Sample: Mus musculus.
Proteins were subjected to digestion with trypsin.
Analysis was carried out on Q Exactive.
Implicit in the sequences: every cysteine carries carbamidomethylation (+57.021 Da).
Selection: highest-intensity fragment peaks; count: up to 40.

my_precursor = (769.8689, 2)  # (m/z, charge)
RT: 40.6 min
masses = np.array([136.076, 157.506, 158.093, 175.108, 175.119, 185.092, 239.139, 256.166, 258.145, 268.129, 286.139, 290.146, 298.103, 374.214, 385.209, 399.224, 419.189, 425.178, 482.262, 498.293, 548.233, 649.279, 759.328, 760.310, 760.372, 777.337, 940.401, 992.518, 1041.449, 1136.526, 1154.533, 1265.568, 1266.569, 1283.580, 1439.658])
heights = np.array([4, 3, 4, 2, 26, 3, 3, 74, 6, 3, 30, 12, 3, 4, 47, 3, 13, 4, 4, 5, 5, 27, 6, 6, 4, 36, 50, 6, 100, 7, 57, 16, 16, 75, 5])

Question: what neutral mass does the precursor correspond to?
1537.723 Da; that is (m/z − 1.00728) times 2.

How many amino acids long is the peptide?
It contains 12 residues.

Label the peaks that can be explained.
175.119: y1
290.146: y2
419.189: y3
548.233: y4
649.279: y5
777.337: y6
940.401: y7
1041.449: y8
1154.533: y9
1283.580: y10
1439.658: y11
256.166: b2
385.209: b3
498.293: b4
158.093: y1-NH3
759.328: y6-H2O
760.310: y6-NH3
1136.526: y9-H2O
1265.568: y10-H2O
239.139: b2-NH3
258.145: int(K(fo)E-CO)
268.129: int(K(fo)E-H2O)
286.139: int(K(fo)E)
399.224: int(K(fo)EL)
136.076: imm. Y
1266.569: y10-H2O iso1

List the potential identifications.
VK(fo)ELTYQTEEDR - 0.90

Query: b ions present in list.
b2, b3 and b4.

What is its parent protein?
Myosin-2 (Myh2, G3UW82), residues 1854 to 1865; number of other genes with the same peptide: 4.

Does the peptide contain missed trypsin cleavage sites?
There are none.